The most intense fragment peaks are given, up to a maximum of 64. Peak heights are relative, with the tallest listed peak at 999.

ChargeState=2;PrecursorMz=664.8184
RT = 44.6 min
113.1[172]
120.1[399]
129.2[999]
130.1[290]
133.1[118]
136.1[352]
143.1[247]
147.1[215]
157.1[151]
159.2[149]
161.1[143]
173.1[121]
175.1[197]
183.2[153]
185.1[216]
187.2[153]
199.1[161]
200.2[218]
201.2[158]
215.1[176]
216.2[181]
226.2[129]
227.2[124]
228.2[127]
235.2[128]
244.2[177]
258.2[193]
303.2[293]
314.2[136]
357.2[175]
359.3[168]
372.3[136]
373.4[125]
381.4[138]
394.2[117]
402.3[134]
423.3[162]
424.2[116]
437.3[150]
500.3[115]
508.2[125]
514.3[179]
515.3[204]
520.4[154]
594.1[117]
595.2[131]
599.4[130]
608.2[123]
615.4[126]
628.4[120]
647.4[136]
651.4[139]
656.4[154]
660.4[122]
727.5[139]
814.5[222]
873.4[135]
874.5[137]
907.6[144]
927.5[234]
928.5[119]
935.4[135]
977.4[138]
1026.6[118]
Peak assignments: 120.1 (imm(F)); 129.2 (y1-H2O); 136.1 (imm(Y)); 147.1 (y1); 161.1 (a1); 258.2 (y2-H2O); 303.2 (b2); 402.3 (b3); 423.3 (y3); 515.3 (b4); 651.4 (y5); 660.4 (b5-H2O); 814.5 (y6); 927.5 (y7); 928.5 (y7 isotope); 1026.6 (y8)
Matches:
1. (cam)-MNVLYNNFEK - 0.70
Observed mass: 1327.622 Da

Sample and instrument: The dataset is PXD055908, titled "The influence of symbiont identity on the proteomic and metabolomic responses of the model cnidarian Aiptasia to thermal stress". Origin (species): Exaiptasia diaphana. Experimental condition: material: host tissue fraction (symbionts removed). Digestion: trypsin. Instrument = Orbitrap Fusion Lumos; fragmentation = HCD. The fragment scans are low resolution (about ±0.5 m/z).